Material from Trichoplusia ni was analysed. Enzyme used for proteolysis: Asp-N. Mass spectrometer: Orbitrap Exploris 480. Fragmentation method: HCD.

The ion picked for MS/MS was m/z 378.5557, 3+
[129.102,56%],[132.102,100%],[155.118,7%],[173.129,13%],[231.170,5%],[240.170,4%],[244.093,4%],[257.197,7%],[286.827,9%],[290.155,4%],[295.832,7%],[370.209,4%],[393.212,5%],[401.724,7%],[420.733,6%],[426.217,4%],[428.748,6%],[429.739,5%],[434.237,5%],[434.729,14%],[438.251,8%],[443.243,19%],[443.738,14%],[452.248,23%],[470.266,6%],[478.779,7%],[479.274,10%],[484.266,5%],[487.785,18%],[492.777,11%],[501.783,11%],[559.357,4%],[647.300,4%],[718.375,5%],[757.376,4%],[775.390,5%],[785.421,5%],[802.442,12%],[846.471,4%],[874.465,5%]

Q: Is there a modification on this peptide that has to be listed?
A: No, there is none to report.

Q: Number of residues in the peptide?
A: Peptide length = 10 residues.

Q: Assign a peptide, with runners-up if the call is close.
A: KKSSKNETVI, probability 99%

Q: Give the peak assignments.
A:
129.10	b2^2+
132.10	y1
231.17	y2
240.17	b2-NH3
244.09	internal NE
257.20	b2
393.21	b7-NH3^2+
401.72	b7^2+
443.74	b8-NH3^2+
452.25	b8^2+
492.78	b9-H2O^2+
501.78	b9^2+
559.36	b5
785.42	b7-NH3
802.44	b7

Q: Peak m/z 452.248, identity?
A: At m/z 452.248 the ion is b8^2+, which denotes the first 8 residues (KKSSKNET), charge 2+.